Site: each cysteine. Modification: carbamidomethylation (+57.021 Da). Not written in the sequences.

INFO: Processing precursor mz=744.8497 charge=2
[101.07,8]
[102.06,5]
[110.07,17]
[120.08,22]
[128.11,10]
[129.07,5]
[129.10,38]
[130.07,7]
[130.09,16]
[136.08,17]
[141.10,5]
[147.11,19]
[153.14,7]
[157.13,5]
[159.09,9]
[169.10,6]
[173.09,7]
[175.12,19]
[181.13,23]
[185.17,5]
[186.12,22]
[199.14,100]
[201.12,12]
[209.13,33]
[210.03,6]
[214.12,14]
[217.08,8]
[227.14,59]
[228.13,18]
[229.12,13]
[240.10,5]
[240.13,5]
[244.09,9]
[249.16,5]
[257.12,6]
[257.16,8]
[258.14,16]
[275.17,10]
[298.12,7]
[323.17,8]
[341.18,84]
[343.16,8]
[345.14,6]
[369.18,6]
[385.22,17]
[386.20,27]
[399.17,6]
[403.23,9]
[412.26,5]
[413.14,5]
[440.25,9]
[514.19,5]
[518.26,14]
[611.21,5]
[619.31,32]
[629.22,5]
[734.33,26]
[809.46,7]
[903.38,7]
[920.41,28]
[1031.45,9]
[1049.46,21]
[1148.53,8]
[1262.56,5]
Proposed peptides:
- [Acetyl]-ALNVEWDTDQQK, 0.99
Source protein: Leucine-rich repeat-containing protein 37B (LRRC37B, Q96QE4)
Taxon: Homo sapiens
Precursor neutral mass: 1487.685 Da
Order not fixed by the main ion series: A1-L2
Peaks accounted for: imm. Q 101.07 | imm. E 102.06 | y1-18 129.10 | y1-17 130.09 | y1 147.11 | imm. W 159.09 | int NV-28 186.12 | a2 199.14 | int VE-28 201.12 | b2-18 209.13 | int NV 214.12 | int DT 217.08 | b2 227.14 | int LN 228.13 | int VE 229.12 | int DQ 244.09 | int QQ 257.12 | y2-18 257.16 | y2-17 258.14 | y2 275.17 | b3-18 323.17 | b3 341.18 | int NVE 343.16 | int TDQ 345.14 | y3-18 385.22 | y3-17 386.20 | y3 403.23 | a4 412.26 | b4 440.25 | y4 518.26 | y5 619.31 | y6 734.33 | y7-17 903.38 | y7 920.41 | y8-18 1031.45 | y8 1049.46 | y9 1148.53 | y10 1262.56

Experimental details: The sample comes from Homo sapiens. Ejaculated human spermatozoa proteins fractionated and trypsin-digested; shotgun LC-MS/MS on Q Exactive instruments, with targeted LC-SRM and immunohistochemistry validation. Recorded for this sample: material: ejaculated spermatozoa. Protease: trypsin. The fragmentation method was HCD.